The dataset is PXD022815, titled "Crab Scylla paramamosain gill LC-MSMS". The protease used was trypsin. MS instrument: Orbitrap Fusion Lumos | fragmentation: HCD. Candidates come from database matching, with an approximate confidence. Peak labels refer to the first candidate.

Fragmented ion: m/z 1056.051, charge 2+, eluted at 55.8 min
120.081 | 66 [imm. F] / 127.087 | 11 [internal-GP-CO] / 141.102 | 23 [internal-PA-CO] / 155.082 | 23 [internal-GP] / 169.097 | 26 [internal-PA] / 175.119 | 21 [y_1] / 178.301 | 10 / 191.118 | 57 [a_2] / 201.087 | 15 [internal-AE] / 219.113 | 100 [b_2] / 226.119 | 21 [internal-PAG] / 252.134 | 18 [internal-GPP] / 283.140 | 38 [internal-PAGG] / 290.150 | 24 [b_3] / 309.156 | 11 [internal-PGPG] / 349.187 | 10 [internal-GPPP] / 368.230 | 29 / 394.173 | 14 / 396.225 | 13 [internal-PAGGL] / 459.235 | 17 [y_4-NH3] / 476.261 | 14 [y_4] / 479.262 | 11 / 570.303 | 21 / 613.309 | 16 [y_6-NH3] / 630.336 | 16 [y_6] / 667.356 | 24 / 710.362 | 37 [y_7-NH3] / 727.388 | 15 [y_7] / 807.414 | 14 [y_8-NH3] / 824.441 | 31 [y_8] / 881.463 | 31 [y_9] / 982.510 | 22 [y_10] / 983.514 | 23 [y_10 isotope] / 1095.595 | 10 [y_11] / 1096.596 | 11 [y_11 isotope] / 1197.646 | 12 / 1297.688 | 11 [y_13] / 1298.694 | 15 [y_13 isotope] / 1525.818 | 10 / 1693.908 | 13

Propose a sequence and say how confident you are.
FAAEPAGGLTTLTGPPPGPGFR
Probability: 99%

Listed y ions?
y1, y4, y6, y7, y8, y9, y10, y11 and y13.

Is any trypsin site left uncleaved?
There are none.

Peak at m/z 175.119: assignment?
m/z 175.119 = y_1; the last residue (R), charge 1+.